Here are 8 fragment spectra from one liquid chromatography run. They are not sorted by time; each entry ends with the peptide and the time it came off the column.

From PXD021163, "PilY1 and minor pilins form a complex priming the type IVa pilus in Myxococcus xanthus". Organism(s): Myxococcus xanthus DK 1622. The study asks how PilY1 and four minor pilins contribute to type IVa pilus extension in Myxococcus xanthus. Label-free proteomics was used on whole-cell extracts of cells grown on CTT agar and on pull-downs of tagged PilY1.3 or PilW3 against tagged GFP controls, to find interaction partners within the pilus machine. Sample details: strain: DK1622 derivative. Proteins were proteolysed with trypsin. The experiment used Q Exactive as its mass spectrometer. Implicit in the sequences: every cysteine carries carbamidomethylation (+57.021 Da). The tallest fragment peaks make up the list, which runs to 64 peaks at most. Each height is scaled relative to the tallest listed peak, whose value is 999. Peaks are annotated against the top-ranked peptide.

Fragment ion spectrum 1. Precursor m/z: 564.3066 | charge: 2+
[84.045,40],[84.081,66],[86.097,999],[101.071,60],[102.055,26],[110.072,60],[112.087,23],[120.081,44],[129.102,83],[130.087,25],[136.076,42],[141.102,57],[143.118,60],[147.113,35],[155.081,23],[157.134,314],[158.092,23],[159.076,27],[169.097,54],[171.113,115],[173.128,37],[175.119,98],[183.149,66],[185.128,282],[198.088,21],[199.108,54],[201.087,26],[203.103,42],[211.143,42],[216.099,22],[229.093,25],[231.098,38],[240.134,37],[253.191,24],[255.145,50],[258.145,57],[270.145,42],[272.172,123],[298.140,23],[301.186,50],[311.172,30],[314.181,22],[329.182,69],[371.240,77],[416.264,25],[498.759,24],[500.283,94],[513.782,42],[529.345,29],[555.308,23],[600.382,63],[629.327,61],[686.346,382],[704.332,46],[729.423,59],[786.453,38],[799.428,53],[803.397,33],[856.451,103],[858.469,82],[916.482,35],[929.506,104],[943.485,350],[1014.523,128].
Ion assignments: y1 +R (175.119); y2 +P (272.172); y3 +V (371.240); y4 +E (500.283); y5 +E (629.327); y6 +G (686.346); y7 +L (799.428); y9 +SG (943.485); y10 +A (1014.523); b2 +IA (185.128); b4 +SG (329.182); y1-NH3 (158.092); y2-NH3 (255.145); y10-H2O^2 (498.759); b4-H2O (311.172); a2 (157.134); a4 (301.186); GL-CO internal (143.118); AS internal (159.076); GL internal (171.113); ASG-H2O internal (198.088); ASG internal (216.099); SGL-H2O internal (240.134); SGL internal (258.145); imm(E-H2O) (84.045); imm(L/I) (86.097); imm(E) (102.055); imm(R-NH3) (112.087)
Best match: IASGLGEEVPR, probability 0.99
Eluted at 35.9 min

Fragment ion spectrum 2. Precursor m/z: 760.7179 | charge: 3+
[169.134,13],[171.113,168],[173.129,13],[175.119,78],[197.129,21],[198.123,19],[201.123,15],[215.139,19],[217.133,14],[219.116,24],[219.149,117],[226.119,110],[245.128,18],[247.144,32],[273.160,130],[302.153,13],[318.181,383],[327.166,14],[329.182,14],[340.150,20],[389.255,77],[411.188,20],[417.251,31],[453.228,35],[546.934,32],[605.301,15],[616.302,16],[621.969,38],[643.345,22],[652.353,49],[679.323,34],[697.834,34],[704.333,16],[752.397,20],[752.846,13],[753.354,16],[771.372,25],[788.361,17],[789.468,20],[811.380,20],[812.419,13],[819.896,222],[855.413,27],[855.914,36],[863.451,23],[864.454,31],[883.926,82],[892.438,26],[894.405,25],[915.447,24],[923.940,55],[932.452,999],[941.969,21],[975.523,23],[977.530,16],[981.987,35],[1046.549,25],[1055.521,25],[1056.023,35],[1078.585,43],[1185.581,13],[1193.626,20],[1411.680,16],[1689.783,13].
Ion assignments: y1 +R (175.119); y3 +FM (453.228); y5 +PE (679.323); y10^2 (616.302); y11^2 +Y (697.834); y12^2 +F (771.372); y13^2 +P (819.896); y14^2 +A (855.413); y15^2 +G (883.926); y16^2 +P (932.452); y17^2 +V (981.987); y18^2 +F (1055.521); b2 +VA (171.113); b3 +F (318.181); b4 +V (417.251); y7-NH3 (915.447); y13-NH3^2 (811.380); y16-NH3^2 (923.940); a4 (389.255); VP-CO internal (169.134); VP internal (197.129); PF-CO internal (217.133); FV-CO internal (219.149); PGA internal (226.119); PF internal (245.128); FV internal (247.144); y14^2 13C (855.914); y18^2 13C (1056.023)
Best match: VAFVPGAPFYANNPRPEFMR, probability 0.99
Eluted at 78.7 min

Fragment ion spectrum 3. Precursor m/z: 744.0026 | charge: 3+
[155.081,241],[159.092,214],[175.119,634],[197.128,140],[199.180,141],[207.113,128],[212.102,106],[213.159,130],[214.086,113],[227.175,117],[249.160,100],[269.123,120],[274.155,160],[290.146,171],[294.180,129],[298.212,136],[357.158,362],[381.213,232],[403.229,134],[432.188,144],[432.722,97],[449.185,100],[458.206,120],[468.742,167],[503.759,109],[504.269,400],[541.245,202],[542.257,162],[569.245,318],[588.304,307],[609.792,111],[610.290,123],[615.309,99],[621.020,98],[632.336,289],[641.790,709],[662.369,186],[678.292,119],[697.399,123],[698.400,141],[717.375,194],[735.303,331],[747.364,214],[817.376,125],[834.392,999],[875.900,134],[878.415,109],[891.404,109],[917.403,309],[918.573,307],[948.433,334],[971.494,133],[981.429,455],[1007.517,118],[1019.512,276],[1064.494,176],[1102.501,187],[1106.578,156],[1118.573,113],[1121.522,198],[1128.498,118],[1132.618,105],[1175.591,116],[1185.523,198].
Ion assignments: y1 +R (175.119); y2 +D (290.146); y3 +L (403.229); y5 +QT (632.336); y6 +D (747.364); y8 +M[+15.9949]S (981.429); y9 +F (1128.498); y10 +G (1185.523); y11^2 +P (641.790); b3 +CPV (357.158); b4 +T (458.206); b6 +GY (678.292); b9 +GVG (891.404); b10 +G (948.433); b12 +PG (1102.501); y5-NH3 (615.309); y7-NH3 (817.376); y9-CH4SO (1064.494); y10-CH4SO (1121.522); y11-CH4SO^2 (609.792); GP internal (155.081); PV internal (197.128); GGP internal (212.102); GGPG internal (269.123); PGFM[+15.9949] internal (449.185); y11-CH4SO^2 13C (610.290)
Best match: CPVTGYGVGGPGFM[+15.9949]SDQTLDR, probability 0.99
Eluted at 54.5 min

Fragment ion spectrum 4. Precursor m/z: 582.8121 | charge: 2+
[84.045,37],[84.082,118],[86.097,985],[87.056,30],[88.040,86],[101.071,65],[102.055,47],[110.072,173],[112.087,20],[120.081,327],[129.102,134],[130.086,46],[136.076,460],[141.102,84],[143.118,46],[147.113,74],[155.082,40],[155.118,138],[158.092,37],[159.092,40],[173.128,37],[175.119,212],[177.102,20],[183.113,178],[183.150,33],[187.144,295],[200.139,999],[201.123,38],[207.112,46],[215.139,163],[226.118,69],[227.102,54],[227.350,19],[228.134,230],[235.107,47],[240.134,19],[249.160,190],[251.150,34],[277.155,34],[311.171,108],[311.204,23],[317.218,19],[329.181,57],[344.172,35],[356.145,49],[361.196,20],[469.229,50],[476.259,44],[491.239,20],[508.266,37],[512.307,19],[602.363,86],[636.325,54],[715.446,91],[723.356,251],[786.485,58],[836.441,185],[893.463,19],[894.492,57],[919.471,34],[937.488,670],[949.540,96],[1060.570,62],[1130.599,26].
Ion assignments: y1 +R (175.119); y2 +W (361.196); y3 +F (508.266); y4 +Q (636.325); y5 +S (723.356); y6 +L (836.441); y7 +T (937.488); b2 +NI (228.134); b3 +T (329.181); y1-NH3 (158.092); y2-NH3 (344.172); y3-NH3 (491.239); y7-H2O (919.471); b3-H2O (311.171); a1 (87.056); a2 (200.139); LS-CO internal (173.128); LS-H2O internal (183.113); IT-CO internal (187.144); LS internal (201.123); IT internal (215.139); imm(Q-NH3) (84.045); imm(L/I) (86.097); imm(Q) (101.071); imm(R-NH3) (112.087); imm(F) (120.081); imm(W) (159.092)
Best match: NITLSQFWR, probability 0.99
Eluted at 78.7 min

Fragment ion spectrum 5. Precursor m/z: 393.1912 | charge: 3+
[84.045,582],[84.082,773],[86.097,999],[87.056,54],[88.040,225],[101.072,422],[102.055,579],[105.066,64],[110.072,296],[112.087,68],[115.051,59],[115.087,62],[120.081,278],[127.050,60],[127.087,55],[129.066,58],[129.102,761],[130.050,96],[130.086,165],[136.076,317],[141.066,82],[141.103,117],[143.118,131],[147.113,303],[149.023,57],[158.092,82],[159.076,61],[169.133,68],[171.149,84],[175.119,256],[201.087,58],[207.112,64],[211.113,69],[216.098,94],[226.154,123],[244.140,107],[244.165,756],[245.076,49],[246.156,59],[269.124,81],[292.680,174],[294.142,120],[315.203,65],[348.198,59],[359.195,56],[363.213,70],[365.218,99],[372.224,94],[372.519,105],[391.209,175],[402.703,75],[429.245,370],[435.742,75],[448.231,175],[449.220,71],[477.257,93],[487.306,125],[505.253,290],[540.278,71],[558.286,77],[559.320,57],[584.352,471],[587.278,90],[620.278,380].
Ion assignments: y1 +K (147.113); y2 +P (244.165); y3 +A (315.203); y4 +G (372.224); y5 +G (429.245); y6 +E (558.286); b2 +RS (244.140); b3 +F (391.209); b4 +G (448.231); b5 +G (505.253); b6 +D (620.278); y1-H2O (129.102); y1-NH3 (130.086); y2-H2O (226.154); y6-H2O (540.278); a3 (363.213); a5 (477.257); imm(E-H2O) (84.045); imm(K-NH3) (84.082); imm(D) (88.040); imm(E) (102.055); imm(R-NH3) (112.087); imm(F) (120.081)
Best match: RSFGGDEGGAPK, probability 0.99
Eluted at 9.7 min

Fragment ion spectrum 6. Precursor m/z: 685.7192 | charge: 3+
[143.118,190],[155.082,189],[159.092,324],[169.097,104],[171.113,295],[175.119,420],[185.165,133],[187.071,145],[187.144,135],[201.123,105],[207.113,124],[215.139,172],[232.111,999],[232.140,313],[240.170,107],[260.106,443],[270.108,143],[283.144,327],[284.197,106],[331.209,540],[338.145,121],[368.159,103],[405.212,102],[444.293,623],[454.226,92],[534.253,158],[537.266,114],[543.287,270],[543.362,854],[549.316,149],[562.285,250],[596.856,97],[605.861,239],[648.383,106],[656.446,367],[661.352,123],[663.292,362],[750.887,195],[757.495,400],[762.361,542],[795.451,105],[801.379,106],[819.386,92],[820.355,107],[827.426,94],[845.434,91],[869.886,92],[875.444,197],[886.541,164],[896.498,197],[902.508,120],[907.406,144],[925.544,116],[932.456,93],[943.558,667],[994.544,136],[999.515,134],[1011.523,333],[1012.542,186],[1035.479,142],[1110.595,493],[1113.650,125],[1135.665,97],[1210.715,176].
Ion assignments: y1 +R (175.119); y2 +G (232.140); y3 +V (331.209); y4 +L (444.293); y5 +V (543.362); y6 +L (656.446); y7 +T (757.495); y8 +E (886.541); y9 +G (943.558); y12 +PGI (1210.715); y12^2 (605.861); b2 +VA (171.113); b3 +L (284.197); b9 (845.434); b11 +PG (999.515); y9-H2O (925.544); y12-H2O^2 (596.856); b9-H2O (827.426); a2 (143.118); PG internal (155.082); GE internal (187.071); LT-CO internal (187.144); LT internal (215.139); PGIGE internal (454.226)
Best match: VALTGNTTSPGIGETLVLVGR, probability 0.99
Eluted at 83.6 min

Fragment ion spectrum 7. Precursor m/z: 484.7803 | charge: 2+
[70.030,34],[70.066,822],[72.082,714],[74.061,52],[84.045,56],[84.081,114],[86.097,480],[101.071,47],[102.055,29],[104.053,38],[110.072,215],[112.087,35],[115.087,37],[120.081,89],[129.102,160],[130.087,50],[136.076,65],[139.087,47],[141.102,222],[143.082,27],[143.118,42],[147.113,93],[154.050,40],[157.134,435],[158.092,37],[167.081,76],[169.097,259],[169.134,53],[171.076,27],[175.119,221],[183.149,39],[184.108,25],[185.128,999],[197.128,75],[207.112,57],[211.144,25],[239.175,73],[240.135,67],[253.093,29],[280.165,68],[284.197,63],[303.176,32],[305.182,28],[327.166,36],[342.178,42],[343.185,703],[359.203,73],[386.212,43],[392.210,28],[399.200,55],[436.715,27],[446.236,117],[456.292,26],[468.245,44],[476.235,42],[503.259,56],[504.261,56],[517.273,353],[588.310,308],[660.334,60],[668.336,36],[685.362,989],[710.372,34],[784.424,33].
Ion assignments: y1 +R (175.119); y3 +PS (359.203); y4 +S (446.236); y5 +A (517.273); y6 +A (588.310); y7 +P (685.362); y7^2 (343.185); y8 +V (784.424); b2 +AL (185.128); b3 +V (284.197); y1-NH3 (158.092); y3-NH3 (342.178); y7-NH3 (668.336); a2 (157.134); AA-CO internal (115.087); PA-CO internal (141.102); AA internal (143.082); PA internal (169.097); VP-CO internal (169.134); VP internal (197.128); PAA internal (240.135); PAAS internal (327.166); imm(P) (70.066); imm(V) (72.082); imm(L/I) (86.097); imm(R-NH3) (112.087)
Best match: ALVPAASPSR, probability 0.99
Eluted at 25.7 min

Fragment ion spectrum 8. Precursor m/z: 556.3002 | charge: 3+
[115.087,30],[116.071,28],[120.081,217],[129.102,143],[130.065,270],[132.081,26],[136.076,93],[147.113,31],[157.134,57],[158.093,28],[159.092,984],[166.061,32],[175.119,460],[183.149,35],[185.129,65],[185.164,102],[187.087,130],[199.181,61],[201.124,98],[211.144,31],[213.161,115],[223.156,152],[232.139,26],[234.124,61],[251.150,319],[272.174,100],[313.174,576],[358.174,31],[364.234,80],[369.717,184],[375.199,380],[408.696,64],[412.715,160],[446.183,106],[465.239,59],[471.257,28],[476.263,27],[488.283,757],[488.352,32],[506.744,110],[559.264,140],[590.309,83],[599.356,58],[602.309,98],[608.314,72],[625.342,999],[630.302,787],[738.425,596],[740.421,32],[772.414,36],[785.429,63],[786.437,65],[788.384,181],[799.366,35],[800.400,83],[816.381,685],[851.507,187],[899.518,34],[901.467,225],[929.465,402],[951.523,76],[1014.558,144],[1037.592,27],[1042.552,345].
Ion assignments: y1 +R (175.119); y3 +AE (375.199); y4 +L (488.283); y5 +H (625.342); y5^2 (313.174); y6 +L (738.425); y6^2 (369.717); y7 +L (851.507); y8 +W (1037.592); b3 +RCE (446.183); b4 +L (559.264); b5 +A (630.302); b6 +W (816.381); b6^2 (408.696); b7 +L (929.465); b7^2 (465.239); b8 +L (1042.552); b9^2 +H (590.309); y1-NH3 (158.093); y3-NH3 (358.174); y4-NH3 (471.257); y5-NH3 (608.314); a5 (602.309); a6 (788.384); a7 (901.467); a8 (1014.558); LA-CO internal (157.134); LA internal (185.129); LH-CO internal (223.156); LH internal (251.150); LLH internal (364.234); imm(W) (159.092)
Best match: RCELAWLLHLAER, probability 0.99
Eluted at 86.5 min